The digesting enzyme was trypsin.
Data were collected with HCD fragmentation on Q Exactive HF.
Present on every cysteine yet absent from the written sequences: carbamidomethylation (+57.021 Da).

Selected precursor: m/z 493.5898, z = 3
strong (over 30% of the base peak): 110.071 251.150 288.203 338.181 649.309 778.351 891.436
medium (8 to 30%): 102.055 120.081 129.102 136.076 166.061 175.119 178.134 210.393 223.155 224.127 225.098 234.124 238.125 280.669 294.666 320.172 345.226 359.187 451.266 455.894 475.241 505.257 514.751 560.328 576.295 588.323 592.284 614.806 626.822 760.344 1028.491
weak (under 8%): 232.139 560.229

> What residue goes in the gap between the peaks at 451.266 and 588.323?
The two peaks differ by 137.057; this matches histidine (H), residue mass 137.059.

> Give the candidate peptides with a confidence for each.
LHSLHLEGSCLGR (0.99)

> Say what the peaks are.
imm(H) at 110.07 | y6 at 649.31 | y7 at 778.35 | b2 at 251.15 | b3 at 338.18 | y8 at 891.44 | a2 at 223.16 | int(HSLH) at 475.24 | y1 at 175.12 | b5^2 at 294.67 | y9^2 at 514.75 | b3-H2O at 320.17 | y7-H2O at 760.34 | y12^3 at 455.89 | b5 at 588.32 | int(HS) at 225.10 | b4 at 451.27 | y3 at 345.23 | y11^2 at 614.81 | a5 at 560.33 | y4 at 505.26 | y5 at 592.28 | imm(E) at 102.06 | y9 at 1028.49 | y2 at 232.14